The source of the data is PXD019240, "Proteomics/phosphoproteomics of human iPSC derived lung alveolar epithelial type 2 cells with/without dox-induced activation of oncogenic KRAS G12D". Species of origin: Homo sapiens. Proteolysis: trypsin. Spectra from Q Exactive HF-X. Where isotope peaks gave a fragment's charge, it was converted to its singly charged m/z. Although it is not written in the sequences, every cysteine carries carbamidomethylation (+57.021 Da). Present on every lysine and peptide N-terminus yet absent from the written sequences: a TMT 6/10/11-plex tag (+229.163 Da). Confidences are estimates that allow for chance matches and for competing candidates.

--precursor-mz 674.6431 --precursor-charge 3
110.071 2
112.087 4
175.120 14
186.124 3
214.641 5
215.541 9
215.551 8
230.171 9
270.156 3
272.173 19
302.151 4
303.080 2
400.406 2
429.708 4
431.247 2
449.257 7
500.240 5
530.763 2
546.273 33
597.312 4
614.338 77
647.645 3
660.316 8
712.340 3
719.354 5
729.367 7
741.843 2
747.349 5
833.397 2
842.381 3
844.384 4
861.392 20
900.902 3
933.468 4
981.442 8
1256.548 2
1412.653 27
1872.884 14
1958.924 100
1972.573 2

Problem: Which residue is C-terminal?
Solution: The residue is arginine (R).

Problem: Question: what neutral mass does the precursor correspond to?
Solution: The m/z less the proton mass (1.00728), all multiplied by 3, is 2020.907 Da.

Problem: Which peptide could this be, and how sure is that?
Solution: GGSN[Deamidated]GGSNVGM[Oxidation]EDGERPR (very high, 98%)

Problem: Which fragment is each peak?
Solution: 614.34 y5 | 546.27 b4 | 1412.65 y14-CH4SO | 861.39 b8 | 272.17 y2 | 175.12 y1 | 230.17 intact tag | 660.32 b6 | 729.37 y6 | 747.35 b7 | 214.64 y3++ | 719.35 a7 | 112.09 immonium R-NH3 | 429.71 y7++ | 597.31 y5-NH3 | 270.16 y4-H2O++ | 712.34 y6-NH3 | 833.40 a8 | 431.25 b3

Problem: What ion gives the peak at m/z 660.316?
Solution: Ion: b6. m/z: 660.316. Corresponds to the first 6 residues (GGSNGG), charge 1+.

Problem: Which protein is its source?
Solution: Protein PRRC2A (PRRC2A, P48634), residues 1224 to 1241.

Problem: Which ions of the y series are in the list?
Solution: y1, y2, y3, y5, y6 and y7.